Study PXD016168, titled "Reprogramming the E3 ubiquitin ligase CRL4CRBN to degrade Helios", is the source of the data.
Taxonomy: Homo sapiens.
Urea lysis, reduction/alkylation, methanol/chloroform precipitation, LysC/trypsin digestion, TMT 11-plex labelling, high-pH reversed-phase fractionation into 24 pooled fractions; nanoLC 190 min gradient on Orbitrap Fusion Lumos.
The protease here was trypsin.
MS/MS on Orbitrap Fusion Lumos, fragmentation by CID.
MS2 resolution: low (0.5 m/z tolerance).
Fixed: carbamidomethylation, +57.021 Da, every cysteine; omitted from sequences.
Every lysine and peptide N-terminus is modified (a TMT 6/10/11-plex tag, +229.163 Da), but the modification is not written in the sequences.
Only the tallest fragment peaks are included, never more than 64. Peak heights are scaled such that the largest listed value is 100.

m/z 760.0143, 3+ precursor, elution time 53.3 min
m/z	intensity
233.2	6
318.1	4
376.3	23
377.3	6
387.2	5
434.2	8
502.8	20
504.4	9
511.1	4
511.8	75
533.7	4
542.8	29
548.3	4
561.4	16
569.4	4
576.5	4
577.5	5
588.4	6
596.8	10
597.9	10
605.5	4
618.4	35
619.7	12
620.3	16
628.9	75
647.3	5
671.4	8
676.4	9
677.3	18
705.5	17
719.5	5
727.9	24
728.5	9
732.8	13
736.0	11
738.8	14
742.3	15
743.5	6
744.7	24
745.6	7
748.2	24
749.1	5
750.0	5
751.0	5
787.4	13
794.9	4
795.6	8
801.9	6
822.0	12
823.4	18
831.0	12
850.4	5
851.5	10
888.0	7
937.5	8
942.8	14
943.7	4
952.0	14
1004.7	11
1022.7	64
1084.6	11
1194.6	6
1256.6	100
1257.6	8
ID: M[+15.9949]GGGGAM[+31.9898]NMGDPYGSGGQK 65%; or M[+31.9898]GGGGAMNM[+15.9949]GDPYGSGGQK 15%; or MGGGGAM[+31.9898]NM[+15.9949]GDPYGSGGQK 5%
Explained peaks (best match): 376.3 y1, 504.4 y2, 561.4 y3, 618.4 y4, 705.5 y5, 1022.7 y8, 511.8 y8(2+), 569.4 y9(2+), 1194.6 y10, 801.9 y13(2+), 434.2 b2, 548.3 b4, 605.5 b5, 676.4 b6, 1084.6 b9, 542.8 b9(2+), 1256.6 b11, 628.9 b11(2+), 677.3 b12(2+), 787.4 b14(2+), 831.0 b15(2+), 888.0 b17(2+), 1004.7 y8-H2O, 822.0 b15-H2O(2+), 850.4 b16-H2O(2+), 1257.6 b11+i